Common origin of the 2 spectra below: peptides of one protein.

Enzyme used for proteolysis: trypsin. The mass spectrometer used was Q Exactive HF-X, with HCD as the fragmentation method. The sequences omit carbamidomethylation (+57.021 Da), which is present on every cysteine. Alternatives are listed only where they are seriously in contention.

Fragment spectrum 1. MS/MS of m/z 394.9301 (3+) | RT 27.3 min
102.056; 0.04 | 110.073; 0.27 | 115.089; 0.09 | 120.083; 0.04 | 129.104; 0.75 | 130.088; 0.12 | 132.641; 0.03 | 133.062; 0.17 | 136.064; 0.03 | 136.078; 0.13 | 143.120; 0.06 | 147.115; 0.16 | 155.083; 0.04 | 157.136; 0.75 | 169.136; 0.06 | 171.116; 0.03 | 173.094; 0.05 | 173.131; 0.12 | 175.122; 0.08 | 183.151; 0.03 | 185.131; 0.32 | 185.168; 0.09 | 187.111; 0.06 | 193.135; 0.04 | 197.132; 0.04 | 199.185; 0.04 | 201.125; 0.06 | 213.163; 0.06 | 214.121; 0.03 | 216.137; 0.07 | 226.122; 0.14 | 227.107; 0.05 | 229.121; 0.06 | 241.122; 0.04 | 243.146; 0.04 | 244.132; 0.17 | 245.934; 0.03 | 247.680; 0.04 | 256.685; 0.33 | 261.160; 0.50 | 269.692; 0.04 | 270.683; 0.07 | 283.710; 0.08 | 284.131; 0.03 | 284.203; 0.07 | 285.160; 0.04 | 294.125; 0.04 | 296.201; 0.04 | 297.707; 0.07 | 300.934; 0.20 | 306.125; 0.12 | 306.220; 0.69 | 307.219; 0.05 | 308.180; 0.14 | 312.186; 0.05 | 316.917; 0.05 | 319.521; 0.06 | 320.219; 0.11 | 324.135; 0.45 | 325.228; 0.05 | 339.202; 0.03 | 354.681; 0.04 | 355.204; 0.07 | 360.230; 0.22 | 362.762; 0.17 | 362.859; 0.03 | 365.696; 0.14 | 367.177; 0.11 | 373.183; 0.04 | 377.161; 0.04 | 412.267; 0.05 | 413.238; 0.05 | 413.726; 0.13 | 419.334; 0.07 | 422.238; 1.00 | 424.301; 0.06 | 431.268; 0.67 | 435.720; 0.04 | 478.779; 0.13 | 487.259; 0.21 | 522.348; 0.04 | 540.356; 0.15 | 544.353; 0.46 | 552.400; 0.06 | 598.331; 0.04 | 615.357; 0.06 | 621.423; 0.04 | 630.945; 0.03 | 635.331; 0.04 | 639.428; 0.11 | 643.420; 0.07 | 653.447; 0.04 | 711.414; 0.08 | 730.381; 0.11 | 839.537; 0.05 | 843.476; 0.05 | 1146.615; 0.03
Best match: SKKPVVLAVNK
Reliability: 0.99
Annotation:
147.115: y1
261.160: y2
360.230: y3
431.268: y4
544.353: y5
643.420: y6
839.537: y8
216.137: b2
540.356: b5
270.683: b5 2+
639.428: b6
320.219: b6 2+
129.104: y1-H2O
130.088: y1-NH3
244.132: y2-NH3
522.348: b5-H2O
621.423: b6-H2O
284.203: int VLA
285.160: int AVN
296.201: int PVV
325.228: int KPV
424.301: int KPVV

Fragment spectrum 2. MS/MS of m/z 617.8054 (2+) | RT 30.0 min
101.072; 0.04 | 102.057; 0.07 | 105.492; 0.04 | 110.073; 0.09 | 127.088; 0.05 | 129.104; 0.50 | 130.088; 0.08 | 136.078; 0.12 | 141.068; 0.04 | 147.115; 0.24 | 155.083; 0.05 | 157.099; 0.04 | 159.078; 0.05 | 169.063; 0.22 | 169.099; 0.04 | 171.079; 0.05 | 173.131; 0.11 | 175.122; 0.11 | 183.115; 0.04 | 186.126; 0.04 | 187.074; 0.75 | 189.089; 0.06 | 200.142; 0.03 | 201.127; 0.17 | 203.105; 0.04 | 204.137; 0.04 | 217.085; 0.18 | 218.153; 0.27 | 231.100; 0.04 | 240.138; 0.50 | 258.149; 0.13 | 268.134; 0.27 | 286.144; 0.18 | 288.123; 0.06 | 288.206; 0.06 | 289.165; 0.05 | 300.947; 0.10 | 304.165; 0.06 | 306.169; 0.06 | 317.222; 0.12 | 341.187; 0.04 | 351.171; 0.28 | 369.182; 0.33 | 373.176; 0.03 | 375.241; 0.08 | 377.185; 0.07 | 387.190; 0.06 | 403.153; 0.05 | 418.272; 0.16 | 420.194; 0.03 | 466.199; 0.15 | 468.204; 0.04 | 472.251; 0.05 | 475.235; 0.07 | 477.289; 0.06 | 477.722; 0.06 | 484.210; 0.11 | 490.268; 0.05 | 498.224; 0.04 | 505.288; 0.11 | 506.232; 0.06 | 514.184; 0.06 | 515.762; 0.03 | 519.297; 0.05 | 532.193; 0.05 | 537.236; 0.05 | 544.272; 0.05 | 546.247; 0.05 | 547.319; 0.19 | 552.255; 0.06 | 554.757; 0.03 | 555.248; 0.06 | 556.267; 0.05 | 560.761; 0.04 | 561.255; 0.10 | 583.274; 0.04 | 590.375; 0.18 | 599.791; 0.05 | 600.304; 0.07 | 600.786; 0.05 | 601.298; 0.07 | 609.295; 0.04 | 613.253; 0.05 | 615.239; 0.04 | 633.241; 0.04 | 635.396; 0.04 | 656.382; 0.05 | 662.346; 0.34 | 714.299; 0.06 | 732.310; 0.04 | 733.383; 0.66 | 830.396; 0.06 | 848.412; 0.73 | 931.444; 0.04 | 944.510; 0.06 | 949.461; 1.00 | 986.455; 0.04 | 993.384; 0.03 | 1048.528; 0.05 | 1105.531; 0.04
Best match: EGVTDADETVAK
Reliability: 0.99
Annotation:
147.115: y1
218.153: y2
317.222: y3
418.272: y4
547.319: y5
662.346: y6
733.383: y7
848.412: y8
949.461: y9
475.235: y9 2+
1048.528: y10
187.074: b2
286.144: b3
387.190: b4
129.104: y1-H2O
130.088: y1-NH3
200.142: y2-H2O
201.127: y2-NH3
830.396: y8-H2O
931.444: y9-H2O
515.762: y10-H2O 2+
544.272: y11-H2O 2+
169.063: b2-H2O
268.134: b3-H2O
369.182: b4-H2O
484.210: b5-H2O
555.248: b6-H2O
102.057: a1
159.078: a2
258.149: a3
609.295: parent-NH3 2+
157.099: int GV
189.089: int TD-CO
203.105: int ET-CO
217.085: int TD
231.100: int ET
288.123: int TDA
373.176: int GVTD
403.153: int TDAD

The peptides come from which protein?
GTPase Der (der, A0A1D2JX04, Brochothrix thermosphacta).

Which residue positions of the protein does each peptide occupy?
EGVTDADETVAK (94-105), SKKPVVLAVNK (110-120).

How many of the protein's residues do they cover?
23 of 436 residues (5%).